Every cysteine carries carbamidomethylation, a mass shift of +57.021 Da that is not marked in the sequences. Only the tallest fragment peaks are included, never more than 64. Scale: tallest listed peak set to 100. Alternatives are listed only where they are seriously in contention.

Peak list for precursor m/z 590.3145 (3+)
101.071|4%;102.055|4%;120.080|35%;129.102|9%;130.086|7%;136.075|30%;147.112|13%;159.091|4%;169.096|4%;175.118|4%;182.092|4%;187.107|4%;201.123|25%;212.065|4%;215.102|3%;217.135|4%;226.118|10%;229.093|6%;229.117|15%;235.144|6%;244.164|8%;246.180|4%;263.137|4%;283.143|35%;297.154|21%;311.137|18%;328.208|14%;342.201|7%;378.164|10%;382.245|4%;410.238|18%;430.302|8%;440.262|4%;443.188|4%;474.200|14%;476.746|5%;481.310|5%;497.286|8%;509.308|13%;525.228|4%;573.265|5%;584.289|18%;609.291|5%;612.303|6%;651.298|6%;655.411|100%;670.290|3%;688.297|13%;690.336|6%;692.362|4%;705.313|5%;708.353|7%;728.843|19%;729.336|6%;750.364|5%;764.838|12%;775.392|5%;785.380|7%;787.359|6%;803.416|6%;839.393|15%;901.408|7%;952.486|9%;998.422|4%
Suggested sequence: FYYVDVNNVPQALVK (very strong, 99%)
Modifications: none
Chemical formula: C84H125N19O23
Precursor mass error: +1.2 ppm
Bond coverage: 10 of 14
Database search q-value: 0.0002
Stretches of unproven order: F1-Y2, N8-V9, P10-Q11, A12-L13
Labelled peaks: 101.071 [Q immonium] | 120.080 [F immonium] | 129.102 [y1-H2O] | 130.086 [y1-NH3] | 136.075 [Y immonium] | 147.112 [y1] | 187.107 [VD-CO internal] | 215.102 [VD internal] | 226.118 [PQ internal] | 229.093 [NN internal] | 235.144 [YV-CO internal] | 246.180 [y2] | 263.137 [YV internal] | 283.143 [a2] | 297.154 [PQA internal] | 311.137 [b2] | 328.208 [y6++] | 378.164 [YVD internal] | 410.238 [PQAL internal] | 430.302 [y4] | 443.188 [DVNN internal] | 474.200 [b3] | 509.308 [PQALV internal] | 573.265 [b4] | 655.411 [y6] | 670.290 [b5-H2O] | 688.297 [b5] | 787.359 [b6] | 901.408 [b7] | 998.422 [b8-NH3]

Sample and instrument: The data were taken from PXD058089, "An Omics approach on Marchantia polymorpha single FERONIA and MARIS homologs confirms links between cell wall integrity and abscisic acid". The sample is from Marchantia polymorpha. Sample details: run type: fraction series; material: thallus with rhizoids; pooled conditions: Tak-1, Tak-2, Mpfer-1, Mpmri-1; extract: strong cation exchange fractionation; fraction: SCX fraction 6. The proteins underwent trypsin digestion. Note that the data were acquired on Q Exactive Plus with HCD fragmentation.